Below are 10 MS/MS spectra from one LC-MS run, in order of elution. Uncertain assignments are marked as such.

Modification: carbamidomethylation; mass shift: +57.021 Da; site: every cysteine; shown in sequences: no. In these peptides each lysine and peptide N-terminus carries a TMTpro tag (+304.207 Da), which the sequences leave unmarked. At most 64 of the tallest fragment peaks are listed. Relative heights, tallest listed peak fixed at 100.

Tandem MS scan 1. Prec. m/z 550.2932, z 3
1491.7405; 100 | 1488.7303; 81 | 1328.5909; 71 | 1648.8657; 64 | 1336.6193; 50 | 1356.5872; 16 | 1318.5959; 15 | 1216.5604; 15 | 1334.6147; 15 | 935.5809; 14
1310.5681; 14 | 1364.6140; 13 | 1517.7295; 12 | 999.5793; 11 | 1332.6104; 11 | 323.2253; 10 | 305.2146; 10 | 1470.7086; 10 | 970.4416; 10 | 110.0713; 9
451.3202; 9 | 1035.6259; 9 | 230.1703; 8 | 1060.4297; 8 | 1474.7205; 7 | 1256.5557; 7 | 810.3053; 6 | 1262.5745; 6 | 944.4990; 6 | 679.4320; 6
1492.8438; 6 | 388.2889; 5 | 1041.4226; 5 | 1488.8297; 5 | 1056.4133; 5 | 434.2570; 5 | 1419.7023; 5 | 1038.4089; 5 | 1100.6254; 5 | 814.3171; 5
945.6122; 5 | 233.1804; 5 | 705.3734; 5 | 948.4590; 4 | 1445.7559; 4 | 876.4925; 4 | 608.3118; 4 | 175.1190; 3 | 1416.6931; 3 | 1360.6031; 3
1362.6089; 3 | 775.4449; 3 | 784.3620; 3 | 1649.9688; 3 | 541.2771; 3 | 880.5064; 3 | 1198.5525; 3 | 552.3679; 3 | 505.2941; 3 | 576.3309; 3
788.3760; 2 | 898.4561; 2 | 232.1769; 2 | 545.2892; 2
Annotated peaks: 1648.8657 p; 305.2146 intact tag; 970.4416 b_6; 451.3202 y_1; 944.4990 y_5; 679.4320 y_3; 434.2570 b_1; 705.3734 b_4; 608.3118 y_8^2; 1198.5525 b_8; 505.2941 b_2; 576.3309 b_3
Potential peptides:
1. EAAEQDVEK, carrying a sodium ion in place of a proton (+21.982 Da) at an undetermined site (prob. 40%)

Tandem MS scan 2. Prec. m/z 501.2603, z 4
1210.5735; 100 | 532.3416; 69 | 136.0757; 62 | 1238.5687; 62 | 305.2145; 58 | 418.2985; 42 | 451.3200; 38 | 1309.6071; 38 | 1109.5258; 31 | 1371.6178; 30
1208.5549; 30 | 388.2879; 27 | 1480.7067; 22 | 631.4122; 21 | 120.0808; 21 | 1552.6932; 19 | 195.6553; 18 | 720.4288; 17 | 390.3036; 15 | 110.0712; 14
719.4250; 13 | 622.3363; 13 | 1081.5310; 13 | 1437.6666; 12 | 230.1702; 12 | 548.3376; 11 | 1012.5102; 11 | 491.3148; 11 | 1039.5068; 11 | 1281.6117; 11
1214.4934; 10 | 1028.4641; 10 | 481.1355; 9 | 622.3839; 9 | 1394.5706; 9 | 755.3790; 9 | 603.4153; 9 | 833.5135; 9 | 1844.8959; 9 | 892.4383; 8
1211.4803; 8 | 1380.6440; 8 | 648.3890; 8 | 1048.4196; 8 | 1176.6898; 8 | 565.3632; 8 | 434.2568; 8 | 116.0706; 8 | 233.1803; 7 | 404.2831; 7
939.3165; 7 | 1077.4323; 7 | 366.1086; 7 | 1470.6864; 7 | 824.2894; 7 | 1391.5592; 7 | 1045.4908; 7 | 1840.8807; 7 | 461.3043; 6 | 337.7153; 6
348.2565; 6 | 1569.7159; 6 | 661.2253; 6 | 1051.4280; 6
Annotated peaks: 1210.5735 a_7; 532.3416 b_2; 136.0757 immonium Y; 1238.5687 b_7; 305.2145 intact tag; 418.2985 b_1; 451.3200 y_1; 1309.6071 b_8; 1371.6178 y_9; 1208.5549 y_8; 631.4122 b_3; 390.3036 a_1; 1437.6666 b_10; 548.3376 y_2-17; 1281.6117 a_8; 1028.4641 y_7-17; 622.3839 y_3; 603.4153 a_3; 1380.6440 b_9; 565.3632 y_2; 1470.6864 y_10; 1045.4908 y_7
Potential peptides:
1. INVYYNEAAGNK, carrying a calcium ion in place of two protons (+37.947 Da) at an undetermined site (prob. 90%)

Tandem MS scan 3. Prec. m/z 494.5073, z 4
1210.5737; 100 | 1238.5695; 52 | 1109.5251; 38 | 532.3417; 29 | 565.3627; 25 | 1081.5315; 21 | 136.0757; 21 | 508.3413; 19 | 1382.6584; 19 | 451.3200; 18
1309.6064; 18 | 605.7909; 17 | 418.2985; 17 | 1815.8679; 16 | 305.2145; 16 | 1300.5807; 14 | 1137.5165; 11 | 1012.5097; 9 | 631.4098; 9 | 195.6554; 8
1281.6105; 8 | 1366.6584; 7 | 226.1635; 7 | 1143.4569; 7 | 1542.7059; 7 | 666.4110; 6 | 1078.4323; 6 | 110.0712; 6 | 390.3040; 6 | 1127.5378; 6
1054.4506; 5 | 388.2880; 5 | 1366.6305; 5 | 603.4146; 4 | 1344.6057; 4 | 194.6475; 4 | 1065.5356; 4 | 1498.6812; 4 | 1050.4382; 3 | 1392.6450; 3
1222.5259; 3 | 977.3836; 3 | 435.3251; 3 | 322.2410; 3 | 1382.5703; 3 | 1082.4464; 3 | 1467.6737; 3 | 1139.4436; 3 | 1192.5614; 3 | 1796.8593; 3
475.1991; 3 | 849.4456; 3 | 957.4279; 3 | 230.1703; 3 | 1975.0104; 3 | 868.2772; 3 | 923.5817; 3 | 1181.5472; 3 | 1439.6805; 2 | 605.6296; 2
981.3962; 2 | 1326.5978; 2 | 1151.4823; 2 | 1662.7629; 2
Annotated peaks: 1210.5737 a_7; 1238.5695 b_7; 532.3417 b_2; 565.3627 y_3; 136.0757 immonium Y; 508.3413 y_2; 451.3200 y_1; 1309.6064 b_8; 418.2985 b_1; 305.2145 intact tag; 631.4098 b_3; 1281.6105 a_8; 226.1635 y_1^2; 666.4110 y_4; 390.3040 a_1; 603.4146 a_3; 1344.6057 y_9; 1392.6450 b_9-18; 1467.6737 b_10; 1975.0104 p; 1181.5472 y_8; 1439.6805 a_10; 1326.5978 y_9-18
Potential peptides:
1. INVYYNEATGGK + a calcium ion in place of two protons (+37.947 Da) (site open) (prob. 90%)

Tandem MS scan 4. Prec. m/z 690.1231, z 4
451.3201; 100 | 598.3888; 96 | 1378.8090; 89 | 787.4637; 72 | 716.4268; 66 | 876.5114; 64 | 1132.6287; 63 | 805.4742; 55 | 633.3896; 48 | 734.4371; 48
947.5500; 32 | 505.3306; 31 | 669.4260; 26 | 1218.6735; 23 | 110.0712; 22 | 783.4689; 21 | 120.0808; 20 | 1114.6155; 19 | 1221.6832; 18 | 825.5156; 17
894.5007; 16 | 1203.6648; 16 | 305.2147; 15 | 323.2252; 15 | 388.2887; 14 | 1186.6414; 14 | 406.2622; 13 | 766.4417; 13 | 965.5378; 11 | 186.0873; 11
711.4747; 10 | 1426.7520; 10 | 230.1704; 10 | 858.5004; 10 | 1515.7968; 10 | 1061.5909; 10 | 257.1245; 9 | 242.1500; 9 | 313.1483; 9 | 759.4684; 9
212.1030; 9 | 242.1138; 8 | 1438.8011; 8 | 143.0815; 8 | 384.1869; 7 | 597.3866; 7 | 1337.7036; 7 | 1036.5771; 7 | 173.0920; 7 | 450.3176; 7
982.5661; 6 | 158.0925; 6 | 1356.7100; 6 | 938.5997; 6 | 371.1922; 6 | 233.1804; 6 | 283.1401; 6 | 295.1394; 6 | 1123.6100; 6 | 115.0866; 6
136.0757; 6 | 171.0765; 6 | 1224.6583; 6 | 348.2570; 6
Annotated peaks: no assignments
Potential peptides: none found

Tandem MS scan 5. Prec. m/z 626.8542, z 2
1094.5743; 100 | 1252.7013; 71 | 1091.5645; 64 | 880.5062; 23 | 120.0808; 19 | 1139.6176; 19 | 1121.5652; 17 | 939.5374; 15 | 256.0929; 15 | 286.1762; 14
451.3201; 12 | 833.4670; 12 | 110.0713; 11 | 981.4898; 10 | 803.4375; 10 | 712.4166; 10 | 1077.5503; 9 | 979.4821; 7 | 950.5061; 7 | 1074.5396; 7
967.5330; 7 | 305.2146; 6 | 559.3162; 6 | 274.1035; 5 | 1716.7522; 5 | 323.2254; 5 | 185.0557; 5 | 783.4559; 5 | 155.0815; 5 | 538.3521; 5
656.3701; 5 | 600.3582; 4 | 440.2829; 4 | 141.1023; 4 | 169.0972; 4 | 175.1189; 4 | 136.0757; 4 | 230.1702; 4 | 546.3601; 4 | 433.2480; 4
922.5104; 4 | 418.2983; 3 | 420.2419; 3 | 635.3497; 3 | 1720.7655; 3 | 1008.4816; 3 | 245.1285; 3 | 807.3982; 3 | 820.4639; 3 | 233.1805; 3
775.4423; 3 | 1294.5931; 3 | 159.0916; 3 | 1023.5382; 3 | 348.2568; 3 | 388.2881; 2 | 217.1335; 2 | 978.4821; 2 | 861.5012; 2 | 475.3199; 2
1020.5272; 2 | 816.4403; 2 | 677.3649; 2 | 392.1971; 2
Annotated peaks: 1252.7013 p; 120.0808 immonium F; 939.5374 a_5; 286.1762 y_3; 833.4670 y_7; 803.4375 b_4-17; 950.5061 b_5-17; 967.5330 b_5; 305.2146 intact tag; 559.3162 b_2-17; 656.3701 b_3-17; 433.2480 y_4; 420.2419 b_1; 820.4639 b_4; 816.4403 y_7-17; 677.3649 y_6
Potential peptides:
1. DRPFFPGL (prob. 95%)
Calculated monoisotopic mass: 1251.6936 Da | Backbone bonds with an ion: 4 of 7 | Species: Rattus norvegicus

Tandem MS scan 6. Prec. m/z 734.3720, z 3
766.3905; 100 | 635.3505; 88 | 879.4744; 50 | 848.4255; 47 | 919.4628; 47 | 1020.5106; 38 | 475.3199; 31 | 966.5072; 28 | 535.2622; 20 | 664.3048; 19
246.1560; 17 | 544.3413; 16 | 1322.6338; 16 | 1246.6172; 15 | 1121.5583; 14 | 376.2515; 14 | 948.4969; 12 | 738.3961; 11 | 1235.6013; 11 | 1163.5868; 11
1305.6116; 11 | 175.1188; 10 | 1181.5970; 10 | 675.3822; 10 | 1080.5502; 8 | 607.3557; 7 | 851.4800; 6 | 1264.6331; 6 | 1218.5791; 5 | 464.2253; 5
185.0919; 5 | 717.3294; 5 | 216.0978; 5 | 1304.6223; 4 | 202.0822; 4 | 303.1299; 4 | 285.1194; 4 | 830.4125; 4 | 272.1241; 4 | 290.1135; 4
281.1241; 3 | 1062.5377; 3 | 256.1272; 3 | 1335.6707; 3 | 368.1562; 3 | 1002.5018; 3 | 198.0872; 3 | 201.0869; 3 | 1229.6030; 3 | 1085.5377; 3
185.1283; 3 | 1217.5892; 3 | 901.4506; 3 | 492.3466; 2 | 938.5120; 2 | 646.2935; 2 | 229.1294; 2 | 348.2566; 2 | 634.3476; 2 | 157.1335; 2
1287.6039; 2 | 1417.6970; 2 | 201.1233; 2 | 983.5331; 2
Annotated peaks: 766.3905 b_4; 635.3505 b_3; 879.4744 b_5; 848.4255 y_7; 919.4628 y_8; 1020.5106 y_9; 475.3199 b_2; 966.5072 b_6; 535.2622 y_4; 664.3048 y_5; 246.1560 y_2; 1322.6338 y_12; 1121.5583 y_10; 376.2515 b_1; 948.4969 b_6-18; 738.3961 a_4; 1235.6013 y_11; 1163.5868 b_8-18; 1305.6116 y_12-17; 175.1188 y_1; 1181.5970 b_8; 1080.5502 b_7; 607.3557 a_3; 851.4800 a_5; 1264.6331 b_9-18; 1218.5791 y_11-17; 464.2253 y_3; 717.3294 y_6-18; 216.0978 internal-NT; 1304.6223 y_12-18; 202.0822 internal-SN; 303.1299 internal-SNT; 285.1194 internal-SNT-18; 830.4125 y_7-18; 272.1241 internal-AEA; 290.1135 internal-AW(+31.99); 1062.5377 b_7-18; 1335.6707 b_10-18; 1002.5018 y_9-18; 198.0872 internal-NT-18; 201.0869 internal-AE; 185.1283 internal-AI; 1217.5892 y_11-18; 901.4506 y_8-18; 938.5120 a_6; 646.2935 y_5-18; 229.1294 y_2-17; 348.2566 a_1; 157.1335 internal-AI-28; 1417.6970 y_13-18; 201.1233 internal-LS
Potential peptides:
1. AVCMLSNTTAIAEAW(+31.99)AR (prob. 90%)
Calculated monoisotopic mass: 2200.0941 Da | Backbone bonds with an ion: 15 of 16

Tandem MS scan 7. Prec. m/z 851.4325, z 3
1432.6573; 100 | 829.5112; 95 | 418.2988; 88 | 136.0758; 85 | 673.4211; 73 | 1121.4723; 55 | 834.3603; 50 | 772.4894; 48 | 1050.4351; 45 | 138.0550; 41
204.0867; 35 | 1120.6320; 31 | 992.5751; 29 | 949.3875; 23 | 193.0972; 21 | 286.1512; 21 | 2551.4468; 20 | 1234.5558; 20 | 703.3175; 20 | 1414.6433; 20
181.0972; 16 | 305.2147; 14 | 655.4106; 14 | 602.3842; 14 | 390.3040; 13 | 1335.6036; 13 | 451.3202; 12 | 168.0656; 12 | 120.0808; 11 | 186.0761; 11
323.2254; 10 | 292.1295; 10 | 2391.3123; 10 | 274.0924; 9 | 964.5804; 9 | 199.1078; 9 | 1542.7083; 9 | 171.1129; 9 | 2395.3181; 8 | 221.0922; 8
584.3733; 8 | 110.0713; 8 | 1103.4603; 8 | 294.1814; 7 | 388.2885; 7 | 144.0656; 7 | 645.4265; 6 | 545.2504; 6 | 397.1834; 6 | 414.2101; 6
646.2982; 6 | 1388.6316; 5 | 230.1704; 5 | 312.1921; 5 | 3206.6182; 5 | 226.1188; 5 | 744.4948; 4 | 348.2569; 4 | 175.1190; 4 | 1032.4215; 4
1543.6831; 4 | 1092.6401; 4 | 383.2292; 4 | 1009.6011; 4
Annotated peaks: 1432.6573 y_13; 829.5112 b_6; 418.2988 b_1; 136.0758 immonium Y; 673.4211 b_4; 1121.4723 y_10; 834.3603 y_7; 772.4894 b_5; 1050.4351 y_9; 1120.6320 b_8; 992.5751 b_7; 949.3875 y_8; 193.0972 internal-GY-28; 286.1512 y_2; 1234.5558 y_11; 703.3175 y_6; 1414.6433 y_13-18; 181.0972 internal-PT-18; 305.2147 intact tag; 655.4106 b_4-18; 602.3842 b_3; 390.3040 a_1; 1335.6036 y_12; 292.1295 internal-YQ; 964.5804 a_7; 199.1078 internal-PT; 1542.7083 y_14-18; 171.1129 internal-AV; 221.0922 internal-GY; 584.3733 b_3-18; 1103.4603 y_10-18; 294.1814 internal-PTL-18; 645.4265 a_4; 545.2504 y_4; 397.1834 y_3-17; 414.2101 y_3; 646.2982 y_5; 312.1921 internal-PTL; 226.1188 internal-QP; 744.4948 a_5; 175.1190 y_1; 1032.4215 y_9-18; 1543.6831 y_14-17; 1092.6401 a_8; 383.2292 internal-PTLA
Potential peptides:
1. IPSAVGYQPTLATDMGTMQE(-18.01)R (prob. 90%)
Calculated monoisotopic mass: 2551.2735 Da | Backbone bonds with an ion: 19 of 20

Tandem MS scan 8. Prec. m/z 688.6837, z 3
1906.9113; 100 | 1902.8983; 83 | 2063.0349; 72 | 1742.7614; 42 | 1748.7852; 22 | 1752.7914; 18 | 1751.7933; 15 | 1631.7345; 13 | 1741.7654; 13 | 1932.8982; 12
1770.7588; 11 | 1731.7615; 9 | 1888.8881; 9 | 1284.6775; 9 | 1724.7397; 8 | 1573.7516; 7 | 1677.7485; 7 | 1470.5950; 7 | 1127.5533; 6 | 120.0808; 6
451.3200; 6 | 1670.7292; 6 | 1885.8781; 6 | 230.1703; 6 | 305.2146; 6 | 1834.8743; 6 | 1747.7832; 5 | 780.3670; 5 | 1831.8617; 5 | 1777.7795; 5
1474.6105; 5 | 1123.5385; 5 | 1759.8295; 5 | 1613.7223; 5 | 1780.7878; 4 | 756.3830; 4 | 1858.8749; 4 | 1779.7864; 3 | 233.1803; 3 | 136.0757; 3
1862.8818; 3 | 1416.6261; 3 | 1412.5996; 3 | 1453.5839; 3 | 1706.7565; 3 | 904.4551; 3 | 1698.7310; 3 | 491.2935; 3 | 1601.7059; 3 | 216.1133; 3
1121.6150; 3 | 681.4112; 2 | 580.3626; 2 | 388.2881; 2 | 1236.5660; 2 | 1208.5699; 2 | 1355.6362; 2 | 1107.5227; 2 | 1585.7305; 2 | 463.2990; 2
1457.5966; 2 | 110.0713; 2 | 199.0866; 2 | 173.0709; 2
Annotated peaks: no assignments
Potential peptides: unknown

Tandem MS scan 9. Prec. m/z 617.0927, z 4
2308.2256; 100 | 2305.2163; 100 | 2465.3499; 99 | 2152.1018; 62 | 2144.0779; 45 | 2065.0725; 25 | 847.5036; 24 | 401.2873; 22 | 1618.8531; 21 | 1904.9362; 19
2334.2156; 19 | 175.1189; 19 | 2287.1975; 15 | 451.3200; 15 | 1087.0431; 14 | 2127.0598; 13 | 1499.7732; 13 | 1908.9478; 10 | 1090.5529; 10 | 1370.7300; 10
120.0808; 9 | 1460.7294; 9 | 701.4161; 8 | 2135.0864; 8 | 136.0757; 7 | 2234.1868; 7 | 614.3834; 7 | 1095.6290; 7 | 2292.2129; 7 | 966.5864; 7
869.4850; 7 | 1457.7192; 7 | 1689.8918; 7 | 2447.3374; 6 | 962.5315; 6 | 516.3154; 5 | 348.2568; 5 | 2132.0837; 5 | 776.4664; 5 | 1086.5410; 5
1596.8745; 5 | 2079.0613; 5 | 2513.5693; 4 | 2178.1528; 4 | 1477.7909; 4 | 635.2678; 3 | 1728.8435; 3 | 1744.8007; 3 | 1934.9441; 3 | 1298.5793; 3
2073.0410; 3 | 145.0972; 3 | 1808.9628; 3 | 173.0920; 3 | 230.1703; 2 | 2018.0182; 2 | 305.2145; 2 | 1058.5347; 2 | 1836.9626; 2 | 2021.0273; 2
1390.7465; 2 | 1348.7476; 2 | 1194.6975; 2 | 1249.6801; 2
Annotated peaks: no assignments
Potential peptides: unidentified

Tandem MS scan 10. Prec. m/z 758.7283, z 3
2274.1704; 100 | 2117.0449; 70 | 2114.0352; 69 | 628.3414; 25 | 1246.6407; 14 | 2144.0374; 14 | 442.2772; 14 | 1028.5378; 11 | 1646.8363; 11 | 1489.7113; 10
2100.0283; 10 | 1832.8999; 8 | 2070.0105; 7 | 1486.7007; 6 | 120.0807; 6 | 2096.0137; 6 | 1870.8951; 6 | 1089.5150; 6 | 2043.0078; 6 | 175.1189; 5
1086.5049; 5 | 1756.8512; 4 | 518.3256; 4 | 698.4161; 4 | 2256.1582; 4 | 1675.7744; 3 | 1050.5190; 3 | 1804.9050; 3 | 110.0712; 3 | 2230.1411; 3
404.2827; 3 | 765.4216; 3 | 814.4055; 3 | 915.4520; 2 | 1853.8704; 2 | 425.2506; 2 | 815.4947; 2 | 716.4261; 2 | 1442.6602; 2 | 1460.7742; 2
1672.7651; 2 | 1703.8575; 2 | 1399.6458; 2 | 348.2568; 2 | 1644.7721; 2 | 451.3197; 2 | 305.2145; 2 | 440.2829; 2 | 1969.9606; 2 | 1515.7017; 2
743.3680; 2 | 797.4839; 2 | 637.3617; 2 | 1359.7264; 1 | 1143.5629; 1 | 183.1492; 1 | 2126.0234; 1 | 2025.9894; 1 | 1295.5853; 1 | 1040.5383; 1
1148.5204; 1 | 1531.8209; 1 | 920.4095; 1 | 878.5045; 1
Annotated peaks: 2274.1704 p; 628.3414 y_6; 1246.6407 b_8; 442.2772 y_4; 1028.5378 y_10; 1646.8363 b_12; 1832.8999 b_14; 120.0807 immonium F; 1870.8951 y_17; 175.1189 y_1; 1756.8512 y_16; 518.3256 b_2; 698.4161 b_4-18; 1804.9050 a_14; 404.2827 b_1; 814.4055 y_8; 915.4520 y_9; 1853.8704 y_17-17; 425.2506 y_4-17; 815.4947 b_5; 716.4261 b_4; 1442.6602 y_13-17; 1460.7742 b_10; 1703.8575 b_13; 305.2145 intact tag; 743.3680 y_7; 797.4839 b_5-18; 1359.7264 b_9; 1295.5853 y_12-17; 1148.5204 y_11-17; 1531.8209 b_11
Potential peptides:
1. VNPTVFFDITADGEPLGR and a sodium ion in place of a proton (+21.982 Da), position not fixed by the fragments (prob. 90%)

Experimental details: Sample organism: Rattus norvegicus. Sample details: material: hippocampus; time: aged (70 weeks old at start); tmt mix: ethanol gavage and water gavage rats; fraction: 8. The protease used was trypsin. Tandem mass spectra were obtained on Q Exactive HF.